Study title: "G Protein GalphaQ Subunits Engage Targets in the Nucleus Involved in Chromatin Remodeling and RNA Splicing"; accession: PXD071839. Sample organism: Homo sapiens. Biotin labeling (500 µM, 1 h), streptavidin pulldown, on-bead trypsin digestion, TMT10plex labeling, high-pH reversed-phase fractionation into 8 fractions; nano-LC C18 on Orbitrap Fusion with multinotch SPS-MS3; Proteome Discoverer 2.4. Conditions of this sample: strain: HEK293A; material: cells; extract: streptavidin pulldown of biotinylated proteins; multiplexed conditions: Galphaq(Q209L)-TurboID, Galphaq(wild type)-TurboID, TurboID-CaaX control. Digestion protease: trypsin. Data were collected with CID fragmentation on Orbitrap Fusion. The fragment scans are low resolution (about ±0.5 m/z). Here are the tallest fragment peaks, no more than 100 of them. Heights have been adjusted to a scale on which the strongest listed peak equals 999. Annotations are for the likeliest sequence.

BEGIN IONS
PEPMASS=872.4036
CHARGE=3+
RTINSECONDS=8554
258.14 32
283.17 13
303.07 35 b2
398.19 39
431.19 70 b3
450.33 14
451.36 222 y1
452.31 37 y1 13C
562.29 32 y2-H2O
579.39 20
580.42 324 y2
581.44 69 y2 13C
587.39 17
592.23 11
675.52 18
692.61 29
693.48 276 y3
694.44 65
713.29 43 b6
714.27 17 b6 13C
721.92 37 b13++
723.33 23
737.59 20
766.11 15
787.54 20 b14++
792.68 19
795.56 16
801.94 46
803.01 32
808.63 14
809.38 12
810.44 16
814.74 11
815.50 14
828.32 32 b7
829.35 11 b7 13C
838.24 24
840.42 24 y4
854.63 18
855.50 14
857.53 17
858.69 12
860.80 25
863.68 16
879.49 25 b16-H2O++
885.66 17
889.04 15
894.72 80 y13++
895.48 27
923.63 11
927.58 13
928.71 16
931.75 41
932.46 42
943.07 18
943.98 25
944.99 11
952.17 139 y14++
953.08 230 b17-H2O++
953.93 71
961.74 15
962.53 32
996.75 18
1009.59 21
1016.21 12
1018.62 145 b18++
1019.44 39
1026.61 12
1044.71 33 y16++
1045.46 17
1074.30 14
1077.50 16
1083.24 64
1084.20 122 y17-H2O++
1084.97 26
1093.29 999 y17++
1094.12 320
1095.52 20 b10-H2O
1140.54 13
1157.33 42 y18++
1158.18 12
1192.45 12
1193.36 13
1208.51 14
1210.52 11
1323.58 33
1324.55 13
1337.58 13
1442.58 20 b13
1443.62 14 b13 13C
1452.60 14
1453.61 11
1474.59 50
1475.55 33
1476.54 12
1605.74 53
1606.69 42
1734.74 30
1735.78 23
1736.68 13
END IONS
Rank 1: (ac)-MEQPGQDPTSDDVMDSFLEK(tmtpro) [confident]
Modifications: acetylation on the N-terminus and a TMTpro tag on K20 | Elemental formula: C104[13C]7H172N24[15N]2O42S2 | Calculated monoisotopic mass: 2614.1739 Da | Explained intensity: 62% | Bonds covered: 11 of 19